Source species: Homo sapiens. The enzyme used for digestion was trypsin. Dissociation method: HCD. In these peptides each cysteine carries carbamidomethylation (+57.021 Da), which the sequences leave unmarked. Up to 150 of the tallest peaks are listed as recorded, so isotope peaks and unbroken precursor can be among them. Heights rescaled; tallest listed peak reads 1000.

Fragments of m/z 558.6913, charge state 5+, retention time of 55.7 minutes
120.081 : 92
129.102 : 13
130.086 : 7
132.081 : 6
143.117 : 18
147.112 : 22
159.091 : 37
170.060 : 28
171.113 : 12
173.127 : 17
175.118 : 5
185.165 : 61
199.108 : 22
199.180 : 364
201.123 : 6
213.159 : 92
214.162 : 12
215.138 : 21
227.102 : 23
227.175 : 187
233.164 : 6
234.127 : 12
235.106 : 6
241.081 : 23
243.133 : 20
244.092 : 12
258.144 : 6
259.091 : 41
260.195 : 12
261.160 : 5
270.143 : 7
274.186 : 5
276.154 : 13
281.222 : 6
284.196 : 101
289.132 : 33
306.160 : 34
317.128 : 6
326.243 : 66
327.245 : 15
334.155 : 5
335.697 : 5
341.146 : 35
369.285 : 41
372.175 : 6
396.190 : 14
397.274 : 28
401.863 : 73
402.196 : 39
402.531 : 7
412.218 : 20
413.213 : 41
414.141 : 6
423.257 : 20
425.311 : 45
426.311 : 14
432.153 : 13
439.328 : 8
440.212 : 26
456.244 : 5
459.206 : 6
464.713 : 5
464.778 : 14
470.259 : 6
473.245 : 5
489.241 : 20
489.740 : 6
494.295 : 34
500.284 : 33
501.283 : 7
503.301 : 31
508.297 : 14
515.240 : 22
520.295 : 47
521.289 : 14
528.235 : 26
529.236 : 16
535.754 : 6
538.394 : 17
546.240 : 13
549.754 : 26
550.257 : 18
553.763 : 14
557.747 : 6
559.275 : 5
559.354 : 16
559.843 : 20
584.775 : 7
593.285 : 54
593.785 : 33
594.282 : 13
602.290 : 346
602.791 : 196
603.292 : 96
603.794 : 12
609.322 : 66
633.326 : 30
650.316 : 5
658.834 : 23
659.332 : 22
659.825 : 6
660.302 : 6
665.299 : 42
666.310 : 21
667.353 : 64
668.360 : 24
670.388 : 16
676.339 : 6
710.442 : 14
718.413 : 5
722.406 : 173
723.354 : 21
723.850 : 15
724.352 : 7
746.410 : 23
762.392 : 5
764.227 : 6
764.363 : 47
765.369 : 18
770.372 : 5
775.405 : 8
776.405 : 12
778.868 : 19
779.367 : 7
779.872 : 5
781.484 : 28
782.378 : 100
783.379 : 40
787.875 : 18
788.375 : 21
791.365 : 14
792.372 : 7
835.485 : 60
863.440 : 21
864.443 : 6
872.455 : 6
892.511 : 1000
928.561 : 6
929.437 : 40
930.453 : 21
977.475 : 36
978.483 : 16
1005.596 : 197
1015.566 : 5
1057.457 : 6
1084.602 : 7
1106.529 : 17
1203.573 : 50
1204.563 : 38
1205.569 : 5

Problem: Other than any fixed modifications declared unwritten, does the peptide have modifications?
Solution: Yes, the peptide bears deamidation on N6.

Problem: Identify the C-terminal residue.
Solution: The residue is lysine (K).

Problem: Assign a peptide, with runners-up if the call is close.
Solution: VLIVLN[Deamidated]GAFSSIEEIPENVVHDHEK
Probability correct: 99%

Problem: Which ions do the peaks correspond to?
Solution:
y10++: 602.290
y10++ M+1: 602.791
y10++ M+2: 603.292
b2: 213.159
imm F: 120.081
y10+++: 401.863
b3: 326.243
a2: 185.165
y10-H2O++: 593.285
y10: 1203.573
y6: 764.363
b4: 425.311
y5: 665.299
y3: 413.213
y10+++ M+1: 402.196
y8: 977.475
int(PEN): 341.146
y10-H2O++ M+1: 593.785
b8: 781.484
int(PENV): 440.212
y4: 528.235
y11++: 658.834
y11++ M+1: 659.332
y1: 147.112
y13++ M+1: 788.375
y12++: 723.354
y7: 863.440
y8++: 489.241
y13-H2O++: 778.868
y6 M+1: 765.369
y13++: 787.875
b5: 538.394
y9: 1106.529
y4 M+1: 529.236
y8 M+1: 978.483
y12++ M+1: 723.850
b3 M+1: 327.245
y9++: 553.763
b4 M+1: 426.311
y3-NH3: 396.190
b7: 710.442
y2: 276.154
y10-H2O++ M+2: 594.282
y1-H2O: 129.102
y10++ M+3: 603.794
int(N[Deamidated]GA): 244.092
b2 M+1: 214.162
int(LIVL): 439.328
b11-H2O: 1084.602
y13-H2O++ M+1: 779.367
y12++ M+2: 724.352
y10+++ M+2: 402.531
y1-NH3: 130.086
y7 M+1: 864.443
y8++ M+1: 489.740
int(SIEE): 459.206
int(IEE): 372.175
y2-H2O: 258.144
int(PENVVH): 676.339
y13-H2O++ M+2: 779.872
y11-NH3++: 650.316

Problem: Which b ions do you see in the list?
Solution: b2, b3, b4, b5, b7 and b8.

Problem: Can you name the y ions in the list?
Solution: y1, y2, y3, y4, y5, y6, y7, y8, y9, y10, y11, y12 and y13.

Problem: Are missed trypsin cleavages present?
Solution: The peptide contains none.

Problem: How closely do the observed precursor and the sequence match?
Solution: The deviation from the calculated m/z of 558.6929 is -2.9 ppm.